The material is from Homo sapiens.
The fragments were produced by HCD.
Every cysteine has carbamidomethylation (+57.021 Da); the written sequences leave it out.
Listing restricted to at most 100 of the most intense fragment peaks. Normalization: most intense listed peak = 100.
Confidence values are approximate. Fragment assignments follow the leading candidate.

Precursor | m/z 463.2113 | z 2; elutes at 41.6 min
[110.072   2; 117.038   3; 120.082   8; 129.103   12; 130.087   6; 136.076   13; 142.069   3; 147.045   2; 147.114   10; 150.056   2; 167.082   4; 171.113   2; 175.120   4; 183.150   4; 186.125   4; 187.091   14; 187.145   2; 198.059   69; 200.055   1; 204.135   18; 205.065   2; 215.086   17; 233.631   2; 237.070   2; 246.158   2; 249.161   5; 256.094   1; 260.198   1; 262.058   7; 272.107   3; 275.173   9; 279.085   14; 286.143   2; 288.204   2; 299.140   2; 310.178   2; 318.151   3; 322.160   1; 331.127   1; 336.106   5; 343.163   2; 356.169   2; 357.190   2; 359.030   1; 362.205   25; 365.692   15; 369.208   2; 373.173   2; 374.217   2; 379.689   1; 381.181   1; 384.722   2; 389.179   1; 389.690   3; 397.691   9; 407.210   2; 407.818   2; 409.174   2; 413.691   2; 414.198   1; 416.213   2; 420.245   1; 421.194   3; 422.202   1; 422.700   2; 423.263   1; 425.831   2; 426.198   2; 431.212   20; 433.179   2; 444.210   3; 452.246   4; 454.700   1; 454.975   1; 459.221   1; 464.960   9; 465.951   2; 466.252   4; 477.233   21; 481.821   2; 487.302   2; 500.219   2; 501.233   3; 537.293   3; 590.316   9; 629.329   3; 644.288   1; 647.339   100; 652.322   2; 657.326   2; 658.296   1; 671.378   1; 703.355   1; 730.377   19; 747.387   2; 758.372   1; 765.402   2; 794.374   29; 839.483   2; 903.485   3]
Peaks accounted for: 129.103 [y1-H2O], 130.087 [y1-NH3], 147.114 [y1], 171.113 [int. GL], 186.125 [y2-H2O], 204.135 [y2], 205.065 [int. M[Oxidation]G], 215.086 [b2-CH4SO], 272.107 [b3-CH4SO], 275.173 [y3], 279.085 [b2], 286.143 [int. GLD], 318.151 [int. M[Oxidation]GL], 331.127 [int. DSAG], 336.106 [b3], 362.205 [y4], 365.692 [y8-CH4SO++], 373.173 [int. GLDS], 389.179 [y8-NH3++], 397.691 [y8++], 431.212 [prec-CH4SO++], 433.179 [int. M[Oxidation]GLD], 454.700 [prec-NH3++], 459.221 [y5-H2O], 477.233 [y5], 500.219 [b5-CH4SO], 590.316 [y6], 629.329 [y7-H2O], 647.339 [y7], 730.377 [y8-CH4SO], 794.374 [y8]
What it could be:
* MM[Oxidation]GLDSAGK (high)
Formula: C36H64N10O14S2
Backbone bonds with an ion: 8 of 8
Source protein: ADP-ribosylation factor-like protein 11 (ARL11, Q969Q4)
Position in protein: 17-25
Species: Homo sapiens
Observed mass: 924.408 Da
Order not fixed by the main ion series: none